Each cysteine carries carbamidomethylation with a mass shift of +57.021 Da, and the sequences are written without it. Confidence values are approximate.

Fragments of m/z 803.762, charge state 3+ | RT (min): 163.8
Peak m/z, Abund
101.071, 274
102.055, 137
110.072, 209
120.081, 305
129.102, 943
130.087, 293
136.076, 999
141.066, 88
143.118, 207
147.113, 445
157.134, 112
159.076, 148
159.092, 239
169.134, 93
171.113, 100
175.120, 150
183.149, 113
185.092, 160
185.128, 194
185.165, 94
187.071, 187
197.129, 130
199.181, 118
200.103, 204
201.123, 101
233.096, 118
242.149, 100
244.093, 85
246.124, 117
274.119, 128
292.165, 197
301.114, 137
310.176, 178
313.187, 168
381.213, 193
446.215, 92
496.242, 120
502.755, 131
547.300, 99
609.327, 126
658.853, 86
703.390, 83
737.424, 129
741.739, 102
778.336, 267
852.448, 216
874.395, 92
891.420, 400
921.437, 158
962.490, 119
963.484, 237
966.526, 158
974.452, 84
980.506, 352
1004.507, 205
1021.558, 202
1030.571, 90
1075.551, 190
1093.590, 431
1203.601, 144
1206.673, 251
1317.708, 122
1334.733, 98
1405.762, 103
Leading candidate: GEYKDNALLAQLIQDKLDAYK
Estimated confidence: very strong, 99%
Formula: C108H173N27O35
Monoisotopic mass: 2408.2587 Da
Bonds covered: 17 of 20
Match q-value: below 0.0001
Protein: Syntaxin-binding protein 1 (STXBP1, P61764)
Species: Homo sapiens
What each peak is: 101.071 [imm Q] | 102.055 [imm E] | 129.102 [y1-H2O] | 130.087 [y1-NH3] | 136.076 [imm Y] | 147.113 [y1] | 157.134 [int(AL-CO)] | 159.076 [a2] | 185.128 [int(AL)] | 187.071 [b2] | 200.103 [int(AQ)] | 242.149 [int(QL)] | 244.093 [int(QD)] | 292.165 [y2-H2O] | 301.114 [int(DNA)] | 310.176 [y2] | 313.187 [int(LAQ)] | 381.213 [y3] | 446.215 [b8^2+] | 496.242 [y4] | 502.755 [b9^2+] | 547.300 [y9^2+] | 609.327 [y5] | 658.853 [b12^2+] | 703.390 [y12^2+] | 737.424 [y6] | 741.739 [y19^3+] | 778.336 [b7] | 852.448 [y7] | 874.395 [b8-NH3] | 891.420 [b8] | 962.490 [y8-H2O] | 963.484 [y8-NH3] | 966.526 [y17^2+] | 980.506 [y8] | 1004.507 [b9] | 1021.558 [y18-H2O^2+] | 1030.571 [y18^2+] | 1075.551 [b10] | 1093.590 [y9] | 1203.601 [b11] | 1206.673 [y10] | 1317.708 [y11-NH3] | 1334.733 [y11] | 1405.762 [y12]

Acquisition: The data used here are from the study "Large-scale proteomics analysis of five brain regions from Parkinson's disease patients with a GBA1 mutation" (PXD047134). The sample under study is from Homo sapiens. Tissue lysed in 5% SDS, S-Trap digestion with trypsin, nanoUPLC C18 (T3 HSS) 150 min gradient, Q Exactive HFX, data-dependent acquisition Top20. Sample details: material: brain tissue; clinical group: idiopathic Parkinson's disease. The proteins were cleaved with trypsin. The fragmentation method was HCD.